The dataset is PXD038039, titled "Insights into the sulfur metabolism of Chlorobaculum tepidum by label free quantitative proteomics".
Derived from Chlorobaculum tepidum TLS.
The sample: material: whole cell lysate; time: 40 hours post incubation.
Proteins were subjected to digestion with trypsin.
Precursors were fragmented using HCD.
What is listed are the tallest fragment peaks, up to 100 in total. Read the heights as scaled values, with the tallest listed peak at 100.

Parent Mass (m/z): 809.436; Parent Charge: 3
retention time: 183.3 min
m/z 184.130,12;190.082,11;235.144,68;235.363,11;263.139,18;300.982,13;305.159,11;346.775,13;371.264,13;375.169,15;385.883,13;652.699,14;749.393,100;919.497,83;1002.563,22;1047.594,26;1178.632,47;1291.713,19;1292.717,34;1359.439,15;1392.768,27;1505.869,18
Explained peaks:
749.393: y6
919.497: y8
1047.594: y9
1178.632: y10
1291.713: y11
1392.768: y12
263.139: b2
235.144: a2
375.169: internal NLM(ox)
Interpretation: VYGNLM(ox)NLLTIMKGLPLSYNR (prob. 0.90)
Formula: C109H180N28O30S2
Theoretical neutral mass: 2425.2862 Da
Bonds covered: 7 of 20
Species: Chlorobaculum tepidum
Precursor neutral mass: 2425.286 Da
Order not shown by the fragments: V1-Y2, G3-L9, G14-L15, P16-R21